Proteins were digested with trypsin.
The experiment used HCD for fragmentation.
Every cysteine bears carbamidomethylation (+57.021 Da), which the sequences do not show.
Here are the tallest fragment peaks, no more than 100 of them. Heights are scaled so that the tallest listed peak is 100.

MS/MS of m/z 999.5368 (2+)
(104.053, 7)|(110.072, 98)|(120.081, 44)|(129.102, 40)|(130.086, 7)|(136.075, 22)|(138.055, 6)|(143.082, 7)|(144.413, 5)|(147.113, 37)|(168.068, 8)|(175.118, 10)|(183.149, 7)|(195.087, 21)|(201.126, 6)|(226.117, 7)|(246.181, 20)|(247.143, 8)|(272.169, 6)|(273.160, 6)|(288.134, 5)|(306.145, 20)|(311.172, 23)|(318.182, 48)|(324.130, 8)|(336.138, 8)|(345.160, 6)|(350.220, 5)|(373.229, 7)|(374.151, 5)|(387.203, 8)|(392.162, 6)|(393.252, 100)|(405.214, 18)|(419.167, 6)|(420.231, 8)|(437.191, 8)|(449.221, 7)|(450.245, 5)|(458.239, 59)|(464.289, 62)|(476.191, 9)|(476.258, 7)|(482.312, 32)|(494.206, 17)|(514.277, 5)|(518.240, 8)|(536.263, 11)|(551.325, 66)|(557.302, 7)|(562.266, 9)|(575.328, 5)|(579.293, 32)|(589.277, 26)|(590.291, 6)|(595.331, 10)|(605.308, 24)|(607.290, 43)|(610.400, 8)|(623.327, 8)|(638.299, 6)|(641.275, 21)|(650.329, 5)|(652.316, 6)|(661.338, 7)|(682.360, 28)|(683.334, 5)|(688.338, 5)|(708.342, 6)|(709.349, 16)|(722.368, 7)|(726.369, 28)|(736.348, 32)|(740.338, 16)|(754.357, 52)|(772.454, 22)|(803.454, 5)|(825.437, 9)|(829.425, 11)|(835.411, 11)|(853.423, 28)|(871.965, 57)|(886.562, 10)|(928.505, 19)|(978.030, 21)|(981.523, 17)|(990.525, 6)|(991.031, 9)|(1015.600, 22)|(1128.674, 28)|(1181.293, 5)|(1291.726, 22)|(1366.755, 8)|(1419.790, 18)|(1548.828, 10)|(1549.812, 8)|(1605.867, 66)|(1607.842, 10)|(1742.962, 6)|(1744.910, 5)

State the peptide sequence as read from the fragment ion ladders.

The precursor ion (m/z 999.5368, charge 2+) has a neutral mass of 1997.059 Da.

y ladder, read from the C-terminal end, beginning with water plus a proton (19.018):
y1 175.118: +156.100 = R
y2 272.169: +97.051 = P
y4 482.312: +210.143 = a gap that could be L/I + P
y5 610.400: +128.088 = K
y7 886.562: +276.162 = a gap that could be L/I + Y
y8 1015.600: +129.038 = E
y9 1128.674: +113.074 = L/I
y10 1291.726: +163.052 = Y
y11 1419.790: +128.064 = Q
y12 1548.828: +129.038 = E
y13 1605.867: +57.039 = G
Delta (MH+ - last y): 392.20 = an unassigned stretch

Here is the b series, read from the N-terminus and starting from a proton (1.007):
b? 143.082: +142.075 = maybe A + A
b? 450.245: +307.163 = an unassigned stretch
b? 579.293: +129.048 = E

Across the two ladders, b 143.082 to the complement of y 1605.867: 250.12 = a gap that could be H + L/I

These singly charged ions give only part of the sequence: {142.075}{250.12}GEQYLE{276.162}K{210.143}PR. L = Leu or Ile.

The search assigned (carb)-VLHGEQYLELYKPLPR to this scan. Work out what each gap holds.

(carb)-V weighs 142.074, for the gap of 142.075.
LH weighs 250.143, for the gap of 250.12.
LY weighs 276.147, for the gap of 276.162.
PL weighs 210.137, for the gap of 210.143.
The peptide's calculated mass is 1997.073 Da.

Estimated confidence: probable
Labelled peaks:
175.118	y1
272.169	y2
482.312	y4
610.400	y5
886.562	y7
1015.600	y8
1128.674	y9
1291.726	y10
1419.790	y11
1548.828	y12
1605.867	y13
871.965	y14²⁺
928.505	y15²⁺
143.082	b1
450.245	b4
579.293	b5
990.525	p-H2O²⁺
991.031	p-NH3²⁺
324.130	internal HGE
405.214	internal QYL
110.072	imm(H)
136.075	imm(Y)